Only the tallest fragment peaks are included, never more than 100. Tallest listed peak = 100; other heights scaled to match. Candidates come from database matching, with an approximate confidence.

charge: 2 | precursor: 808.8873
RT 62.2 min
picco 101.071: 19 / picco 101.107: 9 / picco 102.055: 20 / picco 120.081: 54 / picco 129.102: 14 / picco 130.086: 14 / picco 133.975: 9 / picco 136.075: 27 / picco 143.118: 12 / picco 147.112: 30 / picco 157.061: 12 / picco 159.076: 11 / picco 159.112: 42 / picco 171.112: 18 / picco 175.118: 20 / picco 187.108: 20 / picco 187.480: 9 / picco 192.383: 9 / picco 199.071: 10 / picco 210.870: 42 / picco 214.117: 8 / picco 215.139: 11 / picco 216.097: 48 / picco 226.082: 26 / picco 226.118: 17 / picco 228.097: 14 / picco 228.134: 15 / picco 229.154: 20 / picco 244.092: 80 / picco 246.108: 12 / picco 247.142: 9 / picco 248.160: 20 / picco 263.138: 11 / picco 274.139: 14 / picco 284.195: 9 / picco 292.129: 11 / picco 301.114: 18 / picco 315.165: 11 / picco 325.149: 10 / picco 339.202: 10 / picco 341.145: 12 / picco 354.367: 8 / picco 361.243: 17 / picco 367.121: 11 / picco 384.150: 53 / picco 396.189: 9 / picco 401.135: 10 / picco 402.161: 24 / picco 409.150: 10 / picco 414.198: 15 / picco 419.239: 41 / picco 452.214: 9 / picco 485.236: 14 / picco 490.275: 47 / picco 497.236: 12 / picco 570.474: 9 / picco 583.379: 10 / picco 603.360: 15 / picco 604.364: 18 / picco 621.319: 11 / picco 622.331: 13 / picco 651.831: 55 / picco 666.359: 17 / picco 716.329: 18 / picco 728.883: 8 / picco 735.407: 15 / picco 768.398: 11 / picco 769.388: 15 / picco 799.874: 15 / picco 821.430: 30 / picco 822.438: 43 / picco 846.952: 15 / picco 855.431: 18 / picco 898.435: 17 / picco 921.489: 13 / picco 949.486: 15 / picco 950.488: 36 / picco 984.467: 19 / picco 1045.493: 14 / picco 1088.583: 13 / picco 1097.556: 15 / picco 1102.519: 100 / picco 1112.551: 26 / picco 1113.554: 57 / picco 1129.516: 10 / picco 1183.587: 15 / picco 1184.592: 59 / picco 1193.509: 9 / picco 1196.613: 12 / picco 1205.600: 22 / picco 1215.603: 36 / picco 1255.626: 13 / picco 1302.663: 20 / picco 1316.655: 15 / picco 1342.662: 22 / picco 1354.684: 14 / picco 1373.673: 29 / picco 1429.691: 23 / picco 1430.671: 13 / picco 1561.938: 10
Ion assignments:
y9	1102.519
b2	244.092
immonium F	120.081
b4-H2O	384.150
a2	216.097
y10	1215.603
y1	147.112
y12	1373.673
immonium Y	136.075
b2-H2O	226.082
b4	402.161
y2	248.160
immonium E	102.055
b3	301.114
y3	361.243
y7	898.435
y11	1316.655
parent-H2O 2+	799.874
y6	769.388
y8	1045.493
y1-NH3	130.086
y1-H2O	129.102
b5-H2O	497.236
y5-NH3	621.319
internal MNY	409.150
immonium K	101.107
Putative IDs: {"NEGTIGFEMNYLTK": 0.99}
Error: +3.0 ppm
Explained intensity: 35%
Source protein: Protein diaphanous homolog 2-like isoform X1 (LOC116294643, A0A6P8HZV1)
Location: 836-849

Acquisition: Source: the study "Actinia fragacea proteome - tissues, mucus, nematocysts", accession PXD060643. Sample origin: Actinia fragacea. Digestion enzyme: trypsin. The mass spectrometer was Q Exactive HF.